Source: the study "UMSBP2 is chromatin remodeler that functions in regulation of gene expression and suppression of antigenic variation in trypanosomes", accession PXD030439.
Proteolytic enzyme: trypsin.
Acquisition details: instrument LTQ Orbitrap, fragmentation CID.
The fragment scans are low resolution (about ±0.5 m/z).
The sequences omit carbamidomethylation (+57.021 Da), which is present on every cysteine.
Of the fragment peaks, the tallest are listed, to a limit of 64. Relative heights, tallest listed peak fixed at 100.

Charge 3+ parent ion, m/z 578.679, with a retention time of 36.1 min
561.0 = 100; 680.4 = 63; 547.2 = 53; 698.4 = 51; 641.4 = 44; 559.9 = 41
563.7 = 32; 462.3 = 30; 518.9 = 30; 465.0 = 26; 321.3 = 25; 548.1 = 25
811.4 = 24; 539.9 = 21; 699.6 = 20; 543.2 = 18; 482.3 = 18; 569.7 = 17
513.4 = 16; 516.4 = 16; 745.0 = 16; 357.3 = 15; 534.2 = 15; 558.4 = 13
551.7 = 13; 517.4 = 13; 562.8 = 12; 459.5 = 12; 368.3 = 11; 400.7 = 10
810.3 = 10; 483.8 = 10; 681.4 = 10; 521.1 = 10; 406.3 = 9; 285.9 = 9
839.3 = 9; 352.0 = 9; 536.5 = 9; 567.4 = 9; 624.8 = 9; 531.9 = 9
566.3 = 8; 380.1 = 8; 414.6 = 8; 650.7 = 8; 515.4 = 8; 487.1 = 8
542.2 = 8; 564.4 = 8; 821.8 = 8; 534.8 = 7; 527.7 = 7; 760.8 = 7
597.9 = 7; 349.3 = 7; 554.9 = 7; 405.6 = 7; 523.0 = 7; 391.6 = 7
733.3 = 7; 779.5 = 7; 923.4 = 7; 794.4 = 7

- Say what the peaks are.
  487.1	y4
641.4	y6 +PG
321.3	y6^2
698.4	y7 +G
811.4	y8 +L
406.3	y8^2
349.3	b6^2
923.4	b8 +IL
462.3	b8^2
518.9	b9^2 +L
547.2	b10^2 +G
566.3	b5-NH3
810.3	b7 or y15^2

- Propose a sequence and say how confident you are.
    DLKPENILLGPGLQVK (confident, 99%)